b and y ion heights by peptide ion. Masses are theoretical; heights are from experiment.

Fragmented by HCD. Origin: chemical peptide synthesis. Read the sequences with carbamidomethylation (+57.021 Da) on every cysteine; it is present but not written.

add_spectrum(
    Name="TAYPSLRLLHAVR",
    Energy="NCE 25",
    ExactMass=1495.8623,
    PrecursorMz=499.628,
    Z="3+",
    MZ=[173.092, 336.155, 482.283, 532.838, 581.364, 662.896, 698.415],
    abundance=[1400, 400, 100, 400, 10000, 5898, 900],
    ion=["b(2)", "b(3)", "y(4)", "y(9)^2", "y(10)^2", "y(11)^2", "y(12)^2"]
)

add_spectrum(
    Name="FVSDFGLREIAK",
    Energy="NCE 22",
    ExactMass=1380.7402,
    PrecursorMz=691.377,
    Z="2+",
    MZ=[147.113, 218.150, 247.144, 331.234, 334.176, 449.203, 460.277, 467.279, 524.793, 526.264, 568.309, 582.806, 596.271, 616.378, 617.843, 618.325, 653.293, 729.462, 786.483, 922.478, 933.552, 1048.579, 1051.521, 1135.611, 1164.605, 1235.642],
    abundance=[5698, 6099, 6899, 2600, 900, 5298, 500, 4700, 1100, 1100, 10000, 900, 700, 1100, 2400, 2000, 400, 700, 3101, 800, 5498, 1200, 2200, 7402, 4099, 5000],
    ion=["y(1)", "y(2)", "b(2)", "y(3)", "b(3)", "b(4)", "y(4)", "y(8)^2", "y(9)^2", "b(9)^2", "y(10)^2", "b(10)^2", "b(5)", "y(5)", "y(11)^2", "b(11)^2", "b(6)", "y(6)", "y(7)", "b(8)", "y(8)", "y(9)", "b(9)", "y(10)", "b(10)", "b(11)"]
)

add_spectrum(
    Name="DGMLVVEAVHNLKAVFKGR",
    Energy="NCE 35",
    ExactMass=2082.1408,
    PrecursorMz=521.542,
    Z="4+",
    MZ=[173.056, 175.119, 232.140, 254.156, 303.690, 304.096, 339.208, 360.235, 390.568, 403.256, 417.180, 423.591, 447.270, 459.798, 490.284, 507.304, 516.249, 516.819, 523.307, 556.330, 585.349, 594.025, 606.372, 634.883, 637.705, 670.401, 677.409, 734.923, 784.457, 805.504, 833.991, 918.588, 1032.631, 1169.690],
    abundance=[1400, 400, 500, 200, 300, 7300, 700, 700, 600, 400, 1700, 300, 1500, 200, 2100, 1899, 400, 1300, 8101, 4900, 5098, 2400, 1000, 2400, 200, 6201, 1801, 10000, 8198, 700, 1200, 300, 500, 200],
    ion=["b(2)", "y(1)", "y(2)", "y(4)^2", "y(5)^2", "b(3)", "y(6)^2", "y(3)", "y(10)^3", "y(7)^2", "b(4)", "y(11)^3", "y(12)^3", "y(8)^2", "y(13)^3", "y(4)", "b(5)", "y(9)^2", "y(14)^3", "y(15)^3", "y(10)^2", "y(16)^3", "y(5)", "y(11)^2", "y(17)^3", "y(12)^2", "y(6)", "y(13)^2", "y(14)^2", "y(7)", "y(15)^2", "y(8)", "y(9)", "y(10)"]
)

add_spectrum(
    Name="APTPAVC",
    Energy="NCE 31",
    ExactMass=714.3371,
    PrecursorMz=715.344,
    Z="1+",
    MZ=[169.097, 179.048, 270.145, 278.117, 367.198, 438.235, 446.207, 537.303, 547.254],
    abundance=[2900, 1400, 1600, 4099, 600, 1000, 10000, 1700, 700],
    ion=["b(2)", "y(1)", "b(3)", "y(2)", "b(4)", "b(5)", "y(4)", "b(6)", "y(5)"]
)

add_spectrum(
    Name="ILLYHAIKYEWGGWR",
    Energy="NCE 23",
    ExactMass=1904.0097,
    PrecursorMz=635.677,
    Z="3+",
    MZ=[227.175, 340.259, 475.241, 541.264, 597.806, 622.856, 633.325, 661.320, 701.854, 715.895, 783.386, 790.363, 839.928, 896.470, 953.426],
    abundance=[3704, 1111, 1852, 370, 741, 1482, 1482, 2222, 3704, 1111, 4075, 1111, 10000, 2593, 1111],
    ion=["b(2)", "b(3)", "y(4)", "y(8)^2", "y(9)^2", "b(10)^2", "y(10)^2", "y(5)", "y(11)^2", "b(11)^2", "y(12)^2", "y(6)", "y(13)^2", "y(14)^2", "y(7)"]
)

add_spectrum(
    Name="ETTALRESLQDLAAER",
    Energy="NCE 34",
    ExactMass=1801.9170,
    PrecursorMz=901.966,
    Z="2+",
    MZ=[175.119, 332.145, 375.199, 403.182, 446.236, 559.320, 622.810, 672.367, 674.347, 736.397, 801.410, 802.405, 837.444, 915.489, 1001.526, 1002.521, 1129.585, 1131.564, 1244.612, 1357.696, 1400.749, 1428.733, 1471.786, 1499.770, 1628.813],
    abundance=[5171, 345, 690, 690, 1035, 10000, 1035, 690, 1035, 690, 690, 1035, 4138, 1035, 690, 2069, 690, 2413, 8276, 690, 345, 1035, 345, 690, 1724],
    ion=["y(1)", "b(3)", "y(3)", "b(4)", "y(4)", "y(5)", "b(11)^2", "b(6)", "y(6)", "y(13)^2", "b(7)", "y(7)", "y(15)^2", "y(8)", "b(9)", "y(9)", "b(10)", "y(10)", "b(11)", "b(12)", "y(12)", "b(13)", "y(13)", "b(14)", "b(15)"]
)

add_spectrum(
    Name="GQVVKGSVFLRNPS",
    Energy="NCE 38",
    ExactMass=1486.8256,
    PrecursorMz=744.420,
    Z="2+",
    MZ=[186.087, 203.103, 285.156, 317.146, 384.224, 473.247, 552.812, 569.341, 586.331, 602.346, 643.372, 733.399, 832.468, 902.509, 919.500, 976.521, 1104.616, 1203.684, 1302.753],
    abundance=[10000, 700, 4600, 200, 200, 400, 600, 200, 500, 200, 200, 800, 500, 200, 800, 4199, 2500, 1200, 300],
    ion=["b(2)", "y(2)", "b(3)", "y(3)", "b(4)", "y(4)", "y(10)^2", "b(6)", "y(5)", "y(11)^2", "b(12)^2", "y(6)", "y(7)", "b(9)", "y(8)", "y(9)", "y(10)", "y(11)", "y(12)"]
)

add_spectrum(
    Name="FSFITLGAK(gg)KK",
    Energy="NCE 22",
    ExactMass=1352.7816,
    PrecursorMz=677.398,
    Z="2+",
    MZ=[147.113, 235.108, 275.208, 382.176, 430.272, 486.814, 495.260, 517.346, 560.348, 588.383, 596.308, 603.864, 645.404, 709.392, 758.488, 766.413, 859.536, 972.620, 1079.588, 1119.688, 1207.683],
    abundance=[1200, 900, 700, 2800, 600, 1400, 1801, 700, 6099, 1100, 1100, 2200, 8198, 1100, 3701, 500, 10000, 2400, 900, 900, 1400],
    ion=["y(1)", "b(2)", "y(2)", "b(3)", "y(7)^2", "y(8)^2", "b(4)", "y(3)", "y(9)^2", "y(4)", "b(5)", "y(10)^2", "y(5)", "b(6)", "y(6)", "b(7)", "y(7)", "y(8)", "b(9)", "y(9)", "b(10)"]
)

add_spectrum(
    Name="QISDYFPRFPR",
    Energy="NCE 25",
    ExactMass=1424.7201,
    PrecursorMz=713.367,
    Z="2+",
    MZ=[175.119, 242.150, 272.172, 329.182, 336.701, 410.235, 419.240, 444.209, 491.767, 549.280, 592.796, 607.272, 649.338, 672.394, 754.341, 819.462, 982.526, 1007.495, 1154.563, 1184.585, 1251.616],
    abundance=[500, 500, 600, 100, 100, 100, 500, 400, 10000, 400, 400, 100, 500, 500, 200, 200, 600, 300, 300, 500, 200],
    ion=["y(1)", "b(2)", "y(2)", "b(3)", "y(5)^2", "y(6)^2", "y(3)", "b(4)", "y(7)^2", "y(8)^2", "y(9)^2", "b(5)", "y(10)^2", "y(5)", "b(6)", "y(6)", "y(7)", "b(8)", "b(9)", "y(9)", "b(10)"]
)

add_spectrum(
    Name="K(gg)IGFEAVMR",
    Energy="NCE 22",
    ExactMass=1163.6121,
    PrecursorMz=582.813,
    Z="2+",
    MZ=[175.119, 306.159, 356.229, 405.228, 413.251, 476.265, 605.308, 689.362, 752.376, 809.397, 859.467, 922.482, 990.508],
    abundance=[700, 400, 3401, 300, 300, 400, 1100, 600, 700, 10000, 500, 700, 400],
    ion=["y(1)", "y(2)", "b(2)", "y(3)", "b(3)", "y(4)", "y(5)", "b(5)", "y(6)", "y(7)", "b(7)", "y(8)", "b(8)"]
)